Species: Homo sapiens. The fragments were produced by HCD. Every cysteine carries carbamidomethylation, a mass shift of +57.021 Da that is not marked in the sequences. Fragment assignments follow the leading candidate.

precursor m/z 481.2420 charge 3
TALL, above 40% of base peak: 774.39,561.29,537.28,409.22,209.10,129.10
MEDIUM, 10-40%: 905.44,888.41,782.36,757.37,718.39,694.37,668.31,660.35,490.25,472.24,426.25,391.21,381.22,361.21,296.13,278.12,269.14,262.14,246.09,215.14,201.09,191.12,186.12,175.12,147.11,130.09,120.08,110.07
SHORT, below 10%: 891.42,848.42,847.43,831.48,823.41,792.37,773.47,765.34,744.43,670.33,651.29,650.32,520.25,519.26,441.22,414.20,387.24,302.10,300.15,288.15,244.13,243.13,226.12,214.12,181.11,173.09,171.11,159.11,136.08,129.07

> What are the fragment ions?
y1 +K 147.11
y2 +D 262.14
y3 +V 361.21
y3^2 181.11
y4 +E 490.25
y5 +A 561.29
y6 +V 660.35
y7 +N 774.39
y8 +M 905.44
b2 +HA 209.10
b3 +S 296.13
b4 +I 409.22
b5 +Q 537.28
b5^2 269.14
b6 +M 668.31
b7 +N 782.36
b8^2 +V 441.22
y1-H2O 129.10
y1-NH3 130.09
y2-H2O 244.13
y4-H2O 472.24
y7-NH3 757.37
y8-NH3 888.41
b3-H2O 278.12
b4-H2O 391.21
b5-H2O 519.26
b5-NH3 520.25
b6-NH3 651.29
b7-NH3 765.34
a4 381.22
internal VA 171.11
internal AE-CO 173.09
internal NV-CO 186.12
internal AE 201.09
internal NV 214.12
internal MN 246.09
internal VAE 300.15
internal NVAE 414.20
Imm-H 110.07

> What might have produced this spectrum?
HASIQMNVAEVDK - 0.99

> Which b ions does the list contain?
b2, b3, b4, b5, b6, b7 and b8.

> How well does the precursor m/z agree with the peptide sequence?
m/z (calc) = 481.2416; error = +0.7 ppm.

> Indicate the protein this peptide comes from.
Small ribosomal subunit protein eS21 (RPS21, P63220), residues 29 to 41.